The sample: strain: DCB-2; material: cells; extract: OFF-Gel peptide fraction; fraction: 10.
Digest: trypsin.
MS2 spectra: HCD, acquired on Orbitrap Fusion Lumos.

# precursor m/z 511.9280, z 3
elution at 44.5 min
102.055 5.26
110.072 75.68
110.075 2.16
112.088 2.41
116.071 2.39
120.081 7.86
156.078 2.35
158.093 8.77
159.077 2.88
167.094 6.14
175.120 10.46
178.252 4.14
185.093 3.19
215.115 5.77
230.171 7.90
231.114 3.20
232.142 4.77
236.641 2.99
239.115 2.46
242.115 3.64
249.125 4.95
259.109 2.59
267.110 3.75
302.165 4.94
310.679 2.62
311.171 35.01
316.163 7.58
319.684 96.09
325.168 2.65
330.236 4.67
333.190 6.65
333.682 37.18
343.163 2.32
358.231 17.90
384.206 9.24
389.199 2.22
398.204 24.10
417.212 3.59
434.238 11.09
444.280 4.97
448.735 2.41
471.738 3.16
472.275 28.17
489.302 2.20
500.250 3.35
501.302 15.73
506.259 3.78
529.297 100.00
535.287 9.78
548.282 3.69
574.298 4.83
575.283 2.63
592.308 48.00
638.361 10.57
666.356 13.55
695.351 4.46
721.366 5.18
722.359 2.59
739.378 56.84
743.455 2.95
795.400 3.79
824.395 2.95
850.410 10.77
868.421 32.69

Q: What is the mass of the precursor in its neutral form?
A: Take the m/z, subtract 1.00728, multiply what remains by 3, and you get 1532.762 Da.

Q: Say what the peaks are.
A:
175.120 → y1
232.142 → y2
333.190 → y3
434.238 → y4
535.287 → y5
592.308 → y6
739.378 → y7
868.421 → y8
358.231 → b1
472.275 → b2
529.297 → b3
666.356 → b4
333.682 → b4^2+
795.400 → b5
398.204 → b5^2+
471.738 → b6^2+
500.250 → b7^2+
158.093 → y1-17
215.115 → y2-17
316.163 → y3-17
417.212 → y4-17
574.298 → y6-18
575.283 → y6-17
721.366 → y7-18
850.410 → y8-18
325.168 → b4-17^2+
389.199 → b5-18^2+
330.236 → a1
444.280 → a2
501.302 → a3
638.361 → a4
159.077 → int(GT)
239.115 → int(HE-28)
267.110 → int(HE)
102.055 → E immonium
110.072 → H immonium
112.088 → R-17 immonium
120.081 → F immonium
230.171 → cleaved tag

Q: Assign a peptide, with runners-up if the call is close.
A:
#1 [TMT6plex]-QNGHEFGTTTGR 99%